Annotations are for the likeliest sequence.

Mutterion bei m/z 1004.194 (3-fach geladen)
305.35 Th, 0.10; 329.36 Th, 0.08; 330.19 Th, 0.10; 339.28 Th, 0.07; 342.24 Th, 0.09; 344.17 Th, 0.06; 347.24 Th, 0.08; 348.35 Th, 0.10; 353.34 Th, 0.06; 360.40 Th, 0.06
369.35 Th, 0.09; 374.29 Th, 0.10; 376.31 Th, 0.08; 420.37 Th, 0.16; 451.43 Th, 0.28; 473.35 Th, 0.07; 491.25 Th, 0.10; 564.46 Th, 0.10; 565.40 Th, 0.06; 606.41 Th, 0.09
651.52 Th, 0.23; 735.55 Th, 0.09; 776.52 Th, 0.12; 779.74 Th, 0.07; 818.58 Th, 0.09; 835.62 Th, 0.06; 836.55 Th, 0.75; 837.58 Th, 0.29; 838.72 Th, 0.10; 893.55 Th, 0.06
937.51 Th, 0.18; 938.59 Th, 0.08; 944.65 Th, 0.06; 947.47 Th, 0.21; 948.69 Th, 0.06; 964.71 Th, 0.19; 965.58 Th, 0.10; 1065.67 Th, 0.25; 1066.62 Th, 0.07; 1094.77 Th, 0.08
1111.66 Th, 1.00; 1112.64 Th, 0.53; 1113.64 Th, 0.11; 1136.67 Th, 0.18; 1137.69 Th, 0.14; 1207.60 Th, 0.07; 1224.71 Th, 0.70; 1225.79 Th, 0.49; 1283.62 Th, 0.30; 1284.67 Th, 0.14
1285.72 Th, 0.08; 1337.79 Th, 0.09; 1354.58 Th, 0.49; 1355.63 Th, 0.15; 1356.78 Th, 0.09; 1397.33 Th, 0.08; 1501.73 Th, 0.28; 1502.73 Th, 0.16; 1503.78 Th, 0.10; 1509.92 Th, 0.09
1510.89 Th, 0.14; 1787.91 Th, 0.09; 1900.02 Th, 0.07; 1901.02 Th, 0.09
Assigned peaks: 451.43 [y1 +K[+304.2054]], 564.46 [y2 +L], 651.52 [y3 +S], 779.74 [y4 +Q], 836.55 [y5 +G], 964.71 [y6 +Q], 1111.66 [y7 +F], 1224.71 [y8 +I], 1337.79 [y9 +I], 1509.92 [y11 +DG], 491.25 [b2 +[+304.2054]-SV], 606.41 [b3 +D], 735.55 [b4 +E], 937.51 [b6 +TT], 1065.67 [b7 +Q], 1136.67 [b8 +A], 1283.62 [b9 +M[+15.9949]], 1354.58 [b10 +A], 1501.73 [b11 +F], 1900.02 [b15], 818.58 [y5-18], 1207.60 [y8-17], 473.35 [b2-18], 938.59 [b6+i], 965.58 [y6+i], 1066.62 [b7+i], 1112.64 [y7+i], 1137.69 [b8+i], 1225.79 [y8+i], 1284.67 [b9+i], 1355.63 [b10+i], 1502.73 [b11+i], 1901.02 [b15+i]
Ranking: {"[+304.2054]-SVDETTQAM[+15.9949]AFDGIIFQGQSLK[+304.2054]": "confident"}
Mods: an iTRAQ 8-plex tag on the N-terminus, oxidation on M9 and an iTRAQ 8-plex tag on K22
Elemental formula: C118[13C]14H212N32[15N]2O43S
Bonds covered: 18 of 21
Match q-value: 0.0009
Source protein: Splicing factor U2AF subunit (U2af2, F2Z3T9)
Location: 204-225
Observed mass: 3009.560 Da
Order taken from the database: S1-V2, D12-G13

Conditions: Sample: Rattus rattus. Recorded for this sample: material: INS-1E insulinoma cells; strain: INS-1E. Peptides were produced with trypsin as the protease. Precursors were fragmented using CID; instrument: LTQ Orbitrap Velos. Fragment masses are of low resolution, good to about 0.5 m/z.